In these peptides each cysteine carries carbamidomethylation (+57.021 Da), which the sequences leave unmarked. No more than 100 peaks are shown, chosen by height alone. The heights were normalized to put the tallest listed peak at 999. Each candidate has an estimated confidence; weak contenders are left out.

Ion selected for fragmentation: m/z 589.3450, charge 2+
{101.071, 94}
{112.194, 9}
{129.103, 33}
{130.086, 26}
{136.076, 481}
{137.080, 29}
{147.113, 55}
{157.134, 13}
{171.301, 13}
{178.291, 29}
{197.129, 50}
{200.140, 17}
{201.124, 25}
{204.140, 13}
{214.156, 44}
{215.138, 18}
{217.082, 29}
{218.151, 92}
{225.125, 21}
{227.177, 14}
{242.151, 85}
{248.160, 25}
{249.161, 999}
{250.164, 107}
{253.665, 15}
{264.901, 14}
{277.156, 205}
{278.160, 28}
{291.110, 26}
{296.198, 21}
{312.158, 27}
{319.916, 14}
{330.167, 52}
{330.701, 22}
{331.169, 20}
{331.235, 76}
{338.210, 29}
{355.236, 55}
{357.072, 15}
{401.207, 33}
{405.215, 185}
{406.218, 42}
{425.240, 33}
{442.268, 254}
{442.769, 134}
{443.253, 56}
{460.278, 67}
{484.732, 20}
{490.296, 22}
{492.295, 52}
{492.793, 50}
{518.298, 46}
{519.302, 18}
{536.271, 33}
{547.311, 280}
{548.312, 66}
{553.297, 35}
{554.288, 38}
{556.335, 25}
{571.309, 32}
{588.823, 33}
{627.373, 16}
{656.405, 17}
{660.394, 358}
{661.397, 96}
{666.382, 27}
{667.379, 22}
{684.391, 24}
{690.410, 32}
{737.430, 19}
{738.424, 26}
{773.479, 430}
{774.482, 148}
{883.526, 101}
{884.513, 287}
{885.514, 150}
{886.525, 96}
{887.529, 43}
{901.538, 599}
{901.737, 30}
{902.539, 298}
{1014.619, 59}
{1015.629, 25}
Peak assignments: y1 +K (147.113) | y2 +A (218.151) | y3 +I (331.235) | y4 +E (460.278) | y5 +S (547.311) | y6 +L (660.394) | y6^2 (330.701) | y7 +L (773.479) | y8 +Q (901.538) | y9 +I (1014.619) | b2 +YI (277.156) | b3 +Q (405.215) | b4 +L (518.298) | y1-H2O (129.103) | y1-NH3 (130.086) | y2-H2O (200.140) | y2-NH3 (201.124) | y4-H2O (442.268) | y4-NH3 (443.253) | y8-H2O (883.526) | y8-NH3 (884.513) | a2 (249.161) | internal IQ-CO (214.156) | internal SE (217.082) | internal LL (227.177) | internal IQ (242.151) | internal LSE-H2O (312.158) | internal LSE (330.167) | internal IQL (355.236) | internal SEIA (401.207) | imm(Q) (101.071) | imm(Y) (136.076) | imm(Y) isotope (137.080) | a2 isotope (250.164) | b2 isotope (278.160) | internal LSE isotope (331.169) | b3 isotope (406.218) | b4 isotope (519.302) | y5 isotope (548.312) | y6 isotope (661.397) | y7 isotope (774.482) | y8-NH3 isotope (885.514) | y8-NH3 2nd isotope (886.525) | y8-NH3 3rd isotope (887.529) | y8 isotope (902.539) | y9 isotope (1015.629)
Likeliest peptide: YIQLLSEIAK (99%)
Mass error: +0.0 ppm
Matched intensity: 86%
Cleavages seen: 9 of 9
Protein: Interferon-inducible double-stranded RNA-dependent protein kinase activator A (PRKRA, O75569)
Residues: 241-250
Protein's organism: Homo sapiens
Observed mass: 1176.675 Da
Peptide ends: one end was not made by the enzyme

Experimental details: Biological source: Homo sapiens. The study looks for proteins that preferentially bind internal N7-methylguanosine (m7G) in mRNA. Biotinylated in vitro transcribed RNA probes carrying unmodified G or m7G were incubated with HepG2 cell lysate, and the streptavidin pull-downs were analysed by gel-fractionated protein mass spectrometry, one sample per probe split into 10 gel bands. Digestion enzyme: trypsin. Acquired on Orbitrap Fusion Lumos.